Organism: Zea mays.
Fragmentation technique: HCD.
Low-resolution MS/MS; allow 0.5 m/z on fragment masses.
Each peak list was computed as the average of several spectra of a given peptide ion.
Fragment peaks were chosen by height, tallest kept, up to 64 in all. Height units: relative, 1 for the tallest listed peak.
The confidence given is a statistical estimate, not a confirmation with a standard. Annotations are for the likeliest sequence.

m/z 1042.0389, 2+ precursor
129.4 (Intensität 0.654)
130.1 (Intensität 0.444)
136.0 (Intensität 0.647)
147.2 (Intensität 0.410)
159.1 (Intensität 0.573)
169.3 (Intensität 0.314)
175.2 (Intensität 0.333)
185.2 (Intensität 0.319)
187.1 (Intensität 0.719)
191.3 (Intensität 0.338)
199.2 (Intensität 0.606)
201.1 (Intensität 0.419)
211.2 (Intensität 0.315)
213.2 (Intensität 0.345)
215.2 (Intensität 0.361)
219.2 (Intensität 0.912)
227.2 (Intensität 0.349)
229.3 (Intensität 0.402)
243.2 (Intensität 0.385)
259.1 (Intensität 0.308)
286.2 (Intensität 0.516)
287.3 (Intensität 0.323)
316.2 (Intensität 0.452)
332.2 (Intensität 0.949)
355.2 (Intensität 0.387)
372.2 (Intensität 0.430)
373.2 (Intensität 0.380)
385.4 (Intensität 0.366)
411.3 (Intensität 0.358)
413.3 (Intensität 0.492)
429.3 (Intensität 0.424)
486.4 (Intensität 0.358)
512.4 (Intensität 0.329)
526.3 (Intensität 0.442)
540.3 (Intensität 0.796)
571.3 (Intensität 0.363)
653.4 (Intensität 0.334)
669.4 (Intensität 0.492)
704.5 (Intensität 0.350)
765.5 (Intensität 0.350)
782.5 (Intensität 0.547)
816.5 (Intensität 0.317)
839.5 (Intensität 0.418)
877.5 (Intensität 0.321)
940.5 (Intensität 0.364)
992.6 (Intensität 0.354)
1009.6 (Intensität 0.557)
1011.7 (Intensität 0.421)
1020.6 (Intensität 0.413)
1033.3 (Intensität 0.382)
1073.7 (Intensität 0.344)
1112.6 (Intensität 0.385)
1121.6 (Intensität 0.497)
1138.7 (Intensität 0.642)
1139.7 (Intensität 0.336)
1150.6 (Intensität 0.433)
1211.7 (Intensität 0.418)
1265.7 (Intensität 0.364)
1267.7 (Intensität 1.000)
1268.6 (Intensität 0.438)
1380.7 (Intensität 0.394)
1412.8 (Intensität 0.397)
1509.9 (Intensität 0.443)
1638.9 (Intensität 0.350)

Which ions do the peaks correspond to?
147.2 → y1
413.3 → y3
526.3 → y4
782.5 → y6
1009.6 → y8
1138.7 → y9
1267.7 → y10
1380.7 → y11
1509.9 → y12
1638.9 → y13
219.2 → b2
332.2 → b3
816.5 → b7
201.1 → b2-H2O
191.3 → a2
1033.3 → p-H2O++
1139.7 → y9 iso1
1268.6 → y10 iso1

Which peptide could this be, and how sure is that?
{"AFLIEELEENIQQLHEK": "very strong, 99%"}

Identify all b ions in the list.
b2, b3 and b7.

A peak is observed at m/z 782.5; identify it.
The peak at m/z 782.5 is assigned to y6, which represents the last 6 residues (QQLHEK), charge 1+.

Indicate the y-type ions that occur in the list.
y1, y3, y4, y6, y8, y9, y10, y11, y12 and y13.

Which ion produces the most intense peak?
m/z 1267.7 is identified as y10, representing the last 10 residues (EENIQQLHEK), charge 1+.